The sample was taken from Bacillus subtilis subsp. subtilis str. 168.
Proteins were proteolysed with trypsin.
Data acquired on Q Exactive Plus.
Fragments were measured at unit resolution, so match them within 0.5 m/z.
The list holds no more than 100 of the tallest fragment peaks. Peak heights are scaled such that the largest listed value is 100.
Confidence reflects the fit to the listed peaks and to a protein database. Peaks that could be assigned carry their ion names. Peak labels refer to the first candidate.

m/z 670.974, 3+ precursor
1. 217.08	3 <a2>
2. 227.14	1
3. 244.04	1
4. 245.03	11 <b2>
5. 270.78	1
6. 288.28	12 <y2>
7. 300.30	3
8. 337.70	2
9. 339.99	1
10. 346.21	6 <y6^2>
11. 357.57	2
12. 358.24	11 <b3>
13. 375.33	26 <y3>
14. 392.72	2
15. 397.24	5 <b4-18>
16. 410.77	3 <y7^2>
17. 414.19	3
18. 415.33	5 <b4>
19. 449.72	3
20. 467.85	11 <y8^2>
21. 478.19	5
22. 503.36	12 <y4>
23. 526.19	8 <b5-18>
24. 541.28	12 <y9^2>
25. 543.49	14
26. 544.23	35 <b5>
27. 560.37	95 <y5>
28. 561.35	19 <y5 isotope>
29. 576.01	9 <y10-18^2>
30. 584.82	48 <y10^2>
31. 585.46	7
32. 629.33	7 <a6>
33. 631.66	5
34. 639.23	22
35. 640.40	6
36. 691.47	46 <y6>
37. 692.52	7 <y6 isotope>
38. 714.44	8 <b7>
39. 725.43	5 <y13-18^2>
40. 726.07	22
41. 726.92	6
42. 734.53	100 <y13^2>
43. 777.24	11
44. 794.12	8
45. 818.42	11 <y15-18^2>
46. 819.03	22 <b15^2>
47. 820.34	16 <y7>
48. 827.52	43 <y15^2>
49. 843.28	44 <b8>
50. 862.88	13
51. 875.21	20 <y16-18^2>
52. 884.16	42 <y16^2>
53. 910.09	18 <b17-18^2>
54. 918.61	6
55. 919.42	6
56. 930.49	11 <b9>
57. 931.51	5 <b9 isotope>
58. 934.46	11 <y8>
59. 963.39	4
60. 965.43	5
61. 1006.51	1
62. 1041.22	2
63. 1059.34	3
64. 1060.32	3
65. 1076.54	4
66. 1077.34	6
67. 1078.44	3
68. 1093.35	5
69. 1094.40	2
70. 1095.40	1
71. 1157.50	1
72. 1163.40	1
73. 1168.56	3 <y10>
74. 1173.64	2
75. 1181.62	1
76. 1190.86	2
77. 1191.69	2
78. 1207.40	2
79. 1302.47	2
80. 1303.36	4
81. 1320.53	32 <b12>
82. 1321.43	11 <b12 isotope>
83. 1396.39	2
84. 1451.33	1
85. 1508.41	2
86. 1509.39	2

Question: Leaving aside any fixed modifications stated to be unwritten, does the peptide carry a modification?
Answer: No, there is none to report.

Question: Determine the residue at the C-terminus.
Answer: R, that is, arginine.

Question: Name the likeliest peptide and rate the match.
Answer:
1) DELGELGESFNEMGQSLR | 99%

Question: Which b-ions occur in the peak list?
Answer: b2, b3, b4, b5, b7, b8, b9, b12 and b15.

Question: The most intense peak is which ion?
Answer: The peak at m/z 734.53 belongs to y13^2, i.e. the last 13 residues (LGESFNEMGQSLR), charge 2+.